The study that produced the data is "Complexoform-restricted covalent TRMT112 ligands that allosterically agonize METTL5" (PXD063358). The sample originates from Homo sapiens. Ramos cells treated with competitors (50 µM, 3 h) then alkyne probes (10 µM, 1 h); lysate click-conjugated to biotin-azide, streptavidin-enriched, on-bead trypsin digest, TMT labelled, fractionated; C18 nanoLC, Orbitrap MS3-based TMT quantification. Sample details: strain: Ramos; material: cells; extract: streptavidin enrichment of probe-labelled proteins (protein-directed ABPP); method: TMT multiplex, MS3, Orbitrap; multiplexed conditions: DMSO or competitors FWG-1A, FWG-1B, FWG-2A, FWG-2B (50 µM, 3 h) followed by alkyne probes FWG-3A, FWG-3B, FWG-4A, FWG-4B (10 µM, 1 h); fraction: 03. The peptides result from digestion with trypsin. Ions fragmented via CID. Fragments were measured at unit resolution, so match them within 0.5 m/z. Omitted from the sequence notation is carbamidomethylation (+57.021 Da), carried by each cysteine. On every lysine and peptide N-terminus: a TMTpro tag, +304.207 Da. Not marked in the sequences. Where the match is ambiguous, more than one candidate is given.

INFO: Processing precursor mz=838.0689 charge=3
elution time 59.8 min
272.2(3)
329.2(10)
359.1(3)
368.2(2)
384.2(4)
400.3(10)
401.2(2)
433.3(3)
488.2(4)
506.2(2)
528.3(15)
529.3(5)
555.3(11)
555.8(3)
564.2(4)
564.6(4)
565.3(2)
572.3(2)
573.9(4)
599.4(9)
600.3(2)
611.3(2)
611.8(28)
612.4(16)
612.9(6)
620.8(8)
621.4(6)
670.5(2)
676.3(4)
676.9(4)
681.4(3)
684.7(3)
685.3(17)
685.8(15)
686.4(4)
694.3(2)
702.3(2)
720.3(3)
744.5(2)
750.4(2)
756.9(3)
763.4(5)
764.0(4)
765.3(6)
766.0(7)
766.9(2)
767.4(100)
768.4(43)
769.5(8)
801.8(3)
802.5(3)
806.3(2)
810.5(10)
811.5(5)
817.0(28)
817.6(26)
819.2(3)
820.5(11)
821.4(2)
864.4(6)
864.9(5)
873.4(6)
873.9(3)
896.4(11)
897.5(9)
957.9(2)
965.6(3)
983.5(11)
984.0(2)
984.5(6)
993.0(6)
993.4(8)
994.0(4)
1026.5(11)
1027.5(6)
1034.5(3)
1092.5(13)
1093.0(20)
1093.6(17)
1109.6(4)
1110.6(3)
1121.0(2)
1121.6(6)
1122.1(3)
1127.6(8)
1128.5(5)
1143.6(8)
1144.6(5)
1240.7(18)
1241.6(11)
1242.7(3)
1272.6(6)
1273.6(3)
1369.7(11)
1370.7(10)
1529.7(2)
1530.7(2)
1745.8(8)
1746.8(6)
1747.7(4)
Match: QTFESETLECSEPAAQAGPR
Conf.: high, 99%
Calculated monoisotopic mass: 2511.1872 Da; Precursor error: -0.9 ppm; Share of listed intensity explained: 54%; Bonds covered: 16 of 19; Source protein: Dedicator of cytokinesis protein 8 (DOCK8, Q8NF50); Protein positions: 161-180; Protein's organism: Homo sapiens; Observed mass: 2511.185 Da; Order not fixed by the main ion series: T2-F3, S5-E6, P19-R20
Explained peaks: y2 (272.2) | y3 (329.2) | y4 (400.3) | y5 (528.3) | y6 (599.4) | y7 (670.5) | y8 (767.4) | y8^2 (384.2) | y9 (896.4) | y10 (983.5) | y11 (1143.6) | y12 (1272.6) | b1 (433.3) | b3 (681.4) | b4 (810.5) | b6 (1026.5) | b7 (1127.6) | b8 (1240.7) | b8^2 (620.8) | b9 (1369.7) | b10 (1529.7) | b12 (1745.8) | b15^2 (993.4) | b17^2 (1093.0) | b18^2 (1121.0) | y8-NH3 (750.4) | b7-H2O (1109.6) | b12-H2O^2 (864.4) | b15-H2O^2 (984.0) | y4 isotope (401.2) | y5 isotope (529.3) | y6 isotope (600.3) | y8 isotope (768.4) | b4 isotope (811.5) | b6 isotope (1027.5) | b7 isotope (1128.5) | y11 isotope (1144.6) | b8 isotope (1241.6) | y12 isotope (1273.6) | b9 isotope (1370.7) | b10 isotope (1530.7) | b12 isotope (1746.8)